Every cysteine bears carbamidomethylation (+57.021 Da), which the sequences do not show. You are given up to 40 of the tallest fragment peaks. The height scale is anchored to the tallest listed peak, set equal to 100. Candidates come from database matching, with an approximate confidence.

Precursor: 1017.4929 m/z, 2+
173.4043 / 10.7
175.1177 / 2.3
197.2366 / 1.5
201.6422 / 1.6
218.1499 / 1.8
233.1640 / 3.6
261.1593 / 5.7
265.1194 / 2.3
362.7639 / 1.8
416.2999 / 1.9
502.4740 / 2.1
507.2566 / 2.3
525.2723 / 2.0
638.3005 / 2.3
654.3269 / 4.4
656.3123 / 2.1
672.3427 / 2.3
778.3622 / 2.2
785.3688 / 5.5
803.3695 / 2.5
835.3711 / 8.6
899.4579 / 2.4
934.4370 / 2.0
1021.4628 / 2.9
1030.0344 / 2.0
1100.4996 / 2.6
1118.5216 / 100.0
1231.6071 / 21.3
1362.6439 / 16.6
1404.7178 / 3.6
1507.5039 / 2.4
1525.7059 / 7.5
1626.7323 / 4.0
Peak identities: 175.1177 is y1; 778.3622 is y7; 835.3711 is y8; 934.4370 is y9; 1021.4628 is y10; 1118.5216 is y11; 1231.6071 is y12; 1362.6439 is y13; 1525.7059 is y14; 1626.7323 is y15; 261.1593 is b2; 672.3427 is b5; 803.3695 is b6; 1100.4996 is y11-H2O; 654.3269 is b5-H2O; 785.3688 is b6-H2O; 233.1640 is a2; 265.1194 is TY internal
ID: LFFTYMLPSVGSWSAGDR
Reliability: secure
Modifications: none
Chemical formula: C95H136N22O26S
Explained intensity: 83%
Bonds covered: 11 of 17
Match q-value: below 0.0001
Measured neutral mass: 2032.971 Da

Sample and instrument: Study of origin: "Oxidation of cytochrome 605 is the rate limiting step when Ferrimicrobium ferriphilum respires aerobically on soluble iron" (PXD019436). Source species: Ferrimicrobium acidiphilum DSM 19497. The study asks which respiratory proteins let the acidophilic actinobacterium Ferrimicrobium acidiphilum oxidise extracellular ferrous iron, combining in situ absorbance kinetics on intact cells with genomic and proteomic analysis. For the proteome, a single cell pellet was digested and fractionated offline into 12 fractions, each analysed by LC-MS/MS. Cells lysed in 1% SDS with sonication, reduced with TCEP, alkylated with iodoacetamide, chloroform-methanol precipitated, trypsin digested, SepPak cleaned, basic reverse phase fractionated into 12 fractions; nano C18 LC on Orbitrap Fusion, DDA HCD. Experimental condition: strain: DSM 19497; material: cells. The digesting enzyme was trypsin. Acquisition: HCD on Orbitrap Fusion.